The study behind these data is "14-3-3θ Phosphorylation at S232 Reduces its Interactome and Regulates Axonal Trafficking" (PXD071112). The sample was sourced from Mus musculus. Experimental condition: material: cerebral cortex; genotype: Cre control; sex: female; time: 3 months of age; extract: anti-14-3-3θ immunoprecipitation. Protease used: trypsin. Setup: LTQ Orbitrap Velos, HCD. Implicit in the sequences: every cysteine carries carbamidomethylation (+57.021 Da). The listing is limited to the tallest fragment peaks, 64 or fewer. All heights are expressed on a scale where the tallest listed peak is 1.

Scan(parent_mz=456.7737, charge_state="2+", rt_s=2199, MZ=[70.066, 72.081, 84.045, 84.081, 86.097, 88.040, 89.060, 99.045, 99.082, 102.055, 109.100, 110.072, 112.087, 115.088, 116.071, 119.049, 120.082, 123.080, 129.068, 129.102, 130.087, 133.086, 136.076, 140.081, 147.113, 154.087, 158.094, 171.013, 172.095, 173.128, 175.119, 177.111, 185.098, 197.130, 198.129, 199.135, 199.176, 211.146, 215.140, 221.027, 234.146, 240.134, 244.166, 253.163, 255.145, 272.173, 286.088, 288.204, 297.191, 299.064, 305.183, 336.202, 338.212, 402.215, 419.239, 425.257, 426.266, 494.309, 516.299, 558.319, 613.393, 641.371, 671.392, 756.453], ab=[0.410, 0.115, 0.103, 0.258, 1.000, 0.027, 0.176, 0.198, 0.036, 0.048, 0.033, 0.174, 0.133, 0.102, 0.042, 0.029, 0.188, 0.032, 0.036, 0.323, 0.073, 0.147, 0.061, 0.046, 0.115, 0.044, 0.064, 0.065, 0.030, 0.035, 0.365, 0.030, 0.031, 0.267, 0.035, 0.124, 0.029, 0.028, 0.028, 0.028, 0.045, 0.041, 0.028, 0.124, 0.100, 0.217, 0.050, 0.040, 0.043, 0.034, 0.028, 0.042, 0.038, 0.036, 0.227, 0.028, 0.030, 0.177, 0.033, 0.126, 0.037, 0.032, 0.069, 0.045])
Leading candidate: (pyro)-QLLRFPR 95%
Modifications: cyclisation to pyroglutamate on the N-terminus | Molecular formula: C43H69N13O9 | Bonds covered: 4 of 6 | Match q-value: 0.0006 | Protein's organism: Mus musculus | Observed mass: 911.533 Da | Order not shown by the fragments: Q1-L3
Peaks accounted for: 70.07 Imm-P, 84.05 a1, 86.10 Imm-L/I, 112.09 Imm-R-NH3, 120.08 Imm-F, 158.09 y1-NH3, 175.12 y1, 197.13 a2, 255.15 y2-NH3, 272.17 y2, 336.20 y5-NH3 2+, 338.21 b3, 402.22 y3-NH3, 419.24 y3, 494.31 b4, 558.32 y4-NH3, 641.37 b5, 671.39 y5-NH3